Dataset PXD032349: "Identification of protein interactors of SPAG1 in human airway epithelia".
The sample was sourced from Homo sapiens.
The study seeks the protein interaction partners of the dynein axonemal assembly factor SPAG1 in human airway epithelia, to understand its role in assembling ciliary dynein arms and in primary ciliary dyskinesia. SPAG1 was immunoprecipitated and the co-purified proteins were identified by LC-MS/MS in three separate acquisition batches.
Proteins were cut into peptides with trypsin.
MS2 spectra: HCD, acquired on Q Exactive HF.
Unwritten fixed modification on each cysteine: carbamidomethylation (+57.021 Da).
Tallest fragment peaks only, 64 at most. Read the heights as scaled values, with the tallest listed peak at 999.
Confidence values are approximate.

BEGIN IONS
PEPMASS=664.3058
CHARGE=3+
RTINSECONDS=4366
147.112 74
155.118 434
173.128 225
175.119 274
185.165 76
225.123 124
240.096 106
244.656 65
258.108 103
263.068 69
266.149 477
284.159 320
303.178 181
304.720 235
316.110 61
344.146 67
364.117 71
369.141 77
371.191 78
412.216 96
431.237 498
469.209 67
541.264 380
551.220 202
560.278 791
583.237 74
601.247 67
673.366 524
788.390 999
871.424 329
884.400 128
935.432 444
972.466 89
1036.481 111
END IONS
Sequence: [Acetyl]-LQQELDDATM[Oxidation]DLEQQR
ID confidence: 0.85
Other possibilities: another sequence or form [0.15]
Formula: C80H131N23O34S | Matched intensity: 76% | Measured neutral mass: 1989.896 Da | Order taken from the database: L1-Q2, L5-D7
Matched peaks: y6 at 788.390, y4 at 560.278, y5 at 673.366, y3 at 431.237, b2-H2O at 266.149, y7 at 935.432, b4 at 541.264, y7-CH4SO at 871.424, b2 at 284.159, y1 at 175.119, y2 at 303.178, b7 at 884.400, y8 at 1036.481, int(QE-H2O) at 240.096, int(QE) at 258.108, b3 at 412.216, int(QEL) at 371.191, int(TM[Oxidation]D) at 364.117, int(M[Oxidation]D) at 263.068, int(LDD) at 344.146